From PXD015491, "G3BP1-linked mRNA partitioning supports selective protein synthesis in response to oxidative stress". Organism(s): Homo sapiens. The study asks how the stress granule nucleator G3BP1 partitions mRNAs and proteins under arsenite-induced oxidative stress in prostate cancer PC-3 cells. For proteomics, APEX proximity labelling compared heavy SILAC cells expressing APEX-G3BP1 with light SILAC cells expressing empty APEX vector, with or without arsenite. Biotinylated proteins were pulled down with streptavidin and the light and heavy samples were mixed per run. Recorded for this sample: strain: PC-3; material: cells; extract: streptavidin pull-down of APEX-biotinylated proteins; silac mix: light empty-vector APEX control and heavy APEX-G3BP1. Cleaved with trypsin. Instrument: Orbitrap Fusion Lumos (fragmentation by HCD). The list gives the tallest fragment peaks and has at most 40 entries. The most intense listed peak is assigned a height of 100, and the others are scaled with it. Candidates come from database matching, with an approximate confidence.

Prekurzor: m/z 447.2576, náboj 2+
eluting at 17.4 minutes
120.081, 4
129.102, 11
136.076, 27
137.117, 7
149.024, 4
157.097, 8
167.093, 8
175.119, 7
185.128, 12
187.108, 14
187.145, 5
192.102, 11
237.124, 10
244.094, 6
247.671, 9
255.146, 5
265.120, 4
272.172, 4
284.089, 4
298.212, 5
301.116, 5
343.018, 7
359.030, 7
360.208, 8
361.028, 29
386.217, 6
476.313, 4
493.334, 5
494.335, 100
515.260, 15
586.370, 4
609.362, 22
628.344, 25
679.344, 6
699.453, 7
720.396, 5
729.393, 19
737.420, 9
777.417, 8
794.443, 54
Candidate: VGQDPVLR(+10)
Reliability: 99%
PTMs: a heavy SILAC label on R8
Formula: C32[13C]6H66N8[15N]4O12
Monoisotopic mass: 892.5006 Da
Precursor error: +0.1 ppm
Bond coverage: 6 of 7
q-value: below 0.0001
From protein: Single-stranded DNA-binding protein, mitochondrial (SSBP1, Q04837)
Species: Homo sapiens
Order not shown by the fragments: P5-V6
What each peak is: 129.102 (a2), 157.097 (b2), 185.128 (y1), 244.094 (int. QD), 247.671 (y4++), 298.212 (y2), 301.116 (int. GQD), 360.208 (y6-H2O++), 494.335 (y4), 609.362 (y5), 720.396 (y6-NH3), 737.420 (y6), 777.417 (y7-NH3), 794.443 (y7)